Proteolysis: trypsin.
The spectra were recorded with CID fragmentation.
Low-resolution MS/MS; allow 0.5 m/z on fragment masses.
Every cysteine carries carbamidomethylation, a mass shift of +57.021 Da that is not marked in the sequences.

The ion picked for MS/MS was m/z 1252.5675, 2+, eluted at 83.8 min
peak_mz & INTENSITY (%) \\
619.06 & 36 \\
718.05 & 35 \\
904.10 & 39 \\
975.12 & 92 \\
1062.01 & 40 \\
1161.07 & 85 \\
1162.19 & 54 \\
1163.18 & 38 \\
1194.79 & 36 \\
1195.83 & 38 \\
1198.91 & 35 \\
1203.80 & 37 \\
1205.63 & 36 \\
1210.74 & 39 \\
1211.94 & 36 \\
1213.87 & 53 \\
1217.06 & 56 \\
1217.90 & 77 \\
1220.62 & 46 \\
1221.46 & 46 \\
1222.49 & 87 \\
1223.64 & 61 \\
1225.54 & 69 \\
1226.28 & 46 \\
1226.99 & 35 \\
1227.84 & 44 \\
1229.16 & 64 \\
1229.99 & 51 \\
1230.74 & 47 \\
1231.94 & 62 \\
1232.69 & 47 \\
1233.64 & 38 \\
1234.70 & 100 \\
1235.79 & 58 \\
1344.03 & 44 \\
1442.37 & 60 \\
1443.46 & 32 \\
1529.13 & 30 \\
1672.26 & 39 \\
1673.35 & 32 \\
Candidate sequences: {"SLCEWGVDDPALWAGEVGNSWR": "toss-up"}
Measured neutral mass: 2503.120 Da
Annotated peaks: 619.06 [y5] | 718.05 [y6 +V] | 904.10 [y8 +GE] | 975.12 [y9 +A] | 1161.07 [y10 +W] | 1442.37 [y13 +PAL] | 1062.01 [b9] | 1162.19 [y10 isotope] | 1443.46 [y13 isotope]